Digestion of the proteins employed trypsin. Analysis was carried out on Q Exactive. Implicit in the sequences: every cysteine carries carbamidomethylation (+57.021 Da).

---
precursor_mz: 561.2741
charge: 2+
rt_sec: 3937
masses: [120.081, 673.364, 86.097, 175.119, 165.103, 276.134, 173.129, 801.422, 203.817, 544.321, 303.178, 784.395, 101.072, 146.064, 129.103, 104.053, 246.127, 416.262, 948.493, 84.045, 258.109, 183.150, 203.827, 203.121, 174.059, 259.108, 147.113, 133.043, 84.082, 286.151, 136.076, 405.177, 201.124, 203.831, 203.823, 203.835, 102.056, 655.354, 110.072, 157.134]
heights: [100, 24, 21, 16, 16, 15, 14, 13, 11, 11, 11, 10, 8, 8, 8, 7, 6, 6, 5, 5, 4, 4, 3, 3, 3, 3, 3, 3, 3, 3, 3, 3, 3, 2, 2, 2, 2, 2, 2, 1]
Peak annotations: y1+ (175.119) | y2+ (303.178) | y3+ (416.262) | y4+ (544.321) | y5+ (673.364) | y6+ (801.422) | y7+ (948.493) | b1+ (174.059) | y2-NH3+ (286.151) | y5-H2O+ (655.354) | y6-NH3+ (784.395) | a1+ (146.064) | QE internal (258.109) | FQ internal (276.134) | FQE internal (405.177) | imm(E-H2O) (84.045) | imm(L/I) (86.097) | imm(Q) (101.072) | imm(E) (102.056) | imm(M) (104.053) | imm(F) (120.081)
Peptide candidates: {"[+42.0106]-MFQEQIQR": 0.99}
Formula: C48H76N14O15S; Monoisotopic mass: 1120.5335 Da; Mass error: +0.1 ppm; Matched intensity: 75%; Bond coverage: 7 of 7; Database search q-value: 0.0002; Precursor neutral mass: 1120.534 Da; Order not shown by the fragments: none